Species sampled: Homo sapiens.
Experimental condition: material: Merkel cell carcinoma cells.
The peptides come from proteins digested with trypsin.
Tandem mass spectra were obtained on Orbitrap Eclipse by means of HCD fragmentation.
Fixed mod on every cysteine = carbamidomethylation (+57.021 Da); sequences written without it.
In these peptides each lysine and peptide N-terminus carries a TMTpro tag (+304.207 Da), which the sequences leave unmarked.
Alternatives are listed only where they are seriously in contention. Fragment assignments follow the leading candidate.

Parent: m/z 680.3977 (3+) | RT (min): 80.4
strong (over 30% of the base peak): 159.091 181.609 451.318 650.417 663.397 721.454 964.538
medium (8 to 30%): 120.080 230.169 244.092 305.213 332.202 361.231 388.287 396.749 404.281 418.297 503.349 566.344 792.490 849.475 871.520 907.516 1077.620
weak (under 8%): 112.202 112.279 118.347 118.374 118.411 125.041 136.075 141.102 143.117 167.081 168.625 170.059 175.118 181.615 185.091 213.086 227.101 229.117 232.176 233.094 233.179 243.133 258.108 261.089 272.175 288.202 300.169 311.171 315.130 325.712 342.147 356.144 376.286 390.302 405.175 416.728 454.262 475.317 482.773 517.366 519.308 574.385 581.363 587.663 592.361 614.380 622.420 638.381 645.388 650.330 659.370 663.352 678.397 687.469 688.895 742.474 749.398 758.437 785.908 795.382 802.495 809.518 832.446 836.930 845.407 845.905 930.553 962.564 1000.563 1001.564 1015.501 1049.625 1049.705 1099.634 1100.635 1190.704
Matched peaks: 451.318 [y1 +K], 566.344 [y2 +D], 663.397 [y3 +P], 332.202 [y3++], 849.475 [y4 +W], 962.564 [y5 +L], 404.281 [b1 +V], 503.349 [b2 +V], 650.417 [b3 +F], 721.454 [b4 +A], 792.490 [b5 +A], 907.516 [b6 +D], 964.538 [b7 +G], 1077.620 [b8 +I], 1190.704 [b9 +L], 645.388 [y3-H2O], 832.446 [y4-NH3], 416.728 [y4-NH3++], 376.286 [a1], 622.420 [a3], 1049.625 [a8], 185.091 [internal PD-CO], 213.086 [internal PD], 244.092 [internal ADG], 258.108 [internal AAD], 272.175 [internal LW-CO], 300.169 [internal LW], 315.130 [internal AADG], 405.175 [internal FAAD], 120.080 [imm(F)], 159.091 [imm(W)], 305.213 [intact tag]
Possible sequences: {"VVFAADGILWPDK": "99%"}
Mods: only the fixed ones | Precursor error: -1.8 ppm | Share of listed intensity explained: 64% | Bond coverage: 12 of 12 | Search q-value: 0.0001 | Protein match: Procollagen-lysine,2-oxoglutarate 5-dioxygenase 2 (PLOD2, O00469) | Position in protein: 136-148 | Organism: Homo sapiens | Measured neutral mass: 2038.171 Da | Residues the ladder does not order: none